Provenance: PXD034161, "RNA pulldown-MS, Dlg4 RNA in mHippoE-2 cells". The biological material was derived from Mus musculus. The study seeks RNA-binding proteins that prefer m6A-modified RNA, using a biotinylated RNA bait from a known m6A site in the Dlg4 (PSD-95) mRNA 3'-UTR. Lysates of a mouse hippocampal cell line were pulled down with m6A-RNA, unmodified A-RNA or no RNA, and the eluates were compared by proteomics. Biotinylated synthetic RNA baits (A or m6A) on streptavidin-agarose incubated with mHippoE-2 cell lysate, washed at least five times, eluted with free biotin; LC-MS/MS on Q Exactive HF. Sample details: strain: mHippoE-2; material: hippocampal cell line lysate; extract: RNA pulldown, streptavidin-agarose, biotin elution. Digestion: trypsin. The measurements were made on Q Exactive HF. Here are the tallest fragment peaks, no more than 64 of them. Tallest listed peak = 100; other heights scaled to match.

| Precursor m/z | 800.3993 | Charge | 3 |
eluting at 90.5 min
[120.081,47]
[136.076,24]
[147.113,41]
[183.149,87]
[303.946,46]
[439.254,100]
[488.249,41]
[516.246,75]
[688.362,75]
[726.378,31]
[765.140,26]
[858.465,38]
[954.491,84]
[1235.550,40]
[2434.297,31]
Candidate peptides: {"FPDGVPLLDPIDDM[Oxidation]GIQDQGLK": "high, 90%"}
Mods: oxidation on M14
Monoisotopic mass: 2398.1726 Da
Bonds covered: 7 of 21
Measured neutral mass: 2398.176 Da
Peak annotations: 147.113 [y1]; 688.362 [y6]; 858.465 [y8]; 1235.550 [y11]; 516.246 [b5]; 726.378 [b7]; 954.491 [b9]; 488.249 [a5]; 439.254 [int(PLLD)]; 120.081 [Imm-F]